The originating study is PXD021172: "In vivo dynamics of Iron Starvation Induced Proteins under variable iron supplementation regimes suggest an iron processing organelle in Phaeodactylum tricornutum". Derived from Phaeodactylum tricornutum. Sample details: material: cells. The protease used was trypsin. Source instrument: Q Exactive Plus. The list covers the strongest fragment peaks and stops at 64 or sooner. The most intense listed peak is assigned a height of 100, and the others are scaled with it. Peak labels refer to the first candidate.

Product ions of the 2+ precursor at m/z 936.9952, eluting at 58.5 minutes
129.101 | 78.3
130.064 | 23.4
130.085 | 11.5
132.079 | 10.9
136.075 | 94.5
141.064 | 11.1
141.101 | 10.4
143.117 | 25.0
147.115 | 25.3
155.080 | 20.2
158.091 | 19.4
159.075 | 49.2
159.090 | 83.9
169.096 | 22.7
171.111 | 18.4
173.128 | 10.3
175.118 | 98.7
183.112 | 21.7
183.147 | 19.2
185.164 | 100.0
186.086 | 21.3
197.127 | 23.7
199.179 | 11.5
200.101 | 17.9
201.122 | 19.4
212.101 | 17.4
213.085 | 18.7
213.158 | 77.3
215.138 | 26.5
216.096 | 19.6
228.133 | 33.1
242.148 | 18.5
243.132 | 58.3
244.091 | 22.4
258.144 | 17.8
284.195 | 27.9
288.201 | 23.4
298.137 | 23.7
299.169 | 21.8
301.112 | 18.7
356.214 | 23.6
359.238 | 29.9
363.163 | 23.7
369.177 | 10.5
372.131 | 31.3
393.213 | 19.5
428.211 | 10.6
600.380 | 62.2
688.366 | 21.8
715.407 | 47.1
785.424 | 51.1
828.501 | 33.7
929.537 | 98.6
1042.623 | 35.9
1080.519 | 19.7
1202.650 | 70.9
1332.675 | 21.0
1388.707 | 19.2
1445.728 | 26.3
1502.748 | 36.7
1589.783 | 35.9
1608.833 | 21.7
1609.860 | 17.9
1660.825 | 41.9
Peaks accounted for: y(1) = 175.118, y(2) = 288.201, y(3) = 359.238, y(5) = 600.380, y(6) = 715.407, y(8) = 929.537, y(9) = 1042.623, y(10) = 1202.650, y(11) = 1388.707, y(12) = 1445.728, y(13) = 1502.748, y(14) = 1589.783, y(15) = 1660.825, b(2) = 213.158, b(3) = 284.195, y(1)-NH3 = 158.091, a(2) = 185.164, internal-AS-H2O = 141.064, internal-VA-CO = 143.117, internal-AS = 159.075, internal-VA = 171.111, internal-IT-H2O = 197.127, internal-IT = 215.138, internal-ASG = 216.096, internal-QL = 242.148, internal-GE(cam) = 244.091, internal-VAS = 258.144, internal-GGE(cam) = 301.112, internal-DQLA = 428.211
Candidate peptides: {"IVASGGE(cam)C(cam)ITLDQLALR": "90%"}
Calculated mass: 1871.9775 Da
Matched intensity: 53%
Bond coverage: 13 of 16
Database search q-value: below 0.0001
Neutral mass: 1871.976 Da
Order not fixed by the main ion series: I1-V2, T10-L11, Q13-L14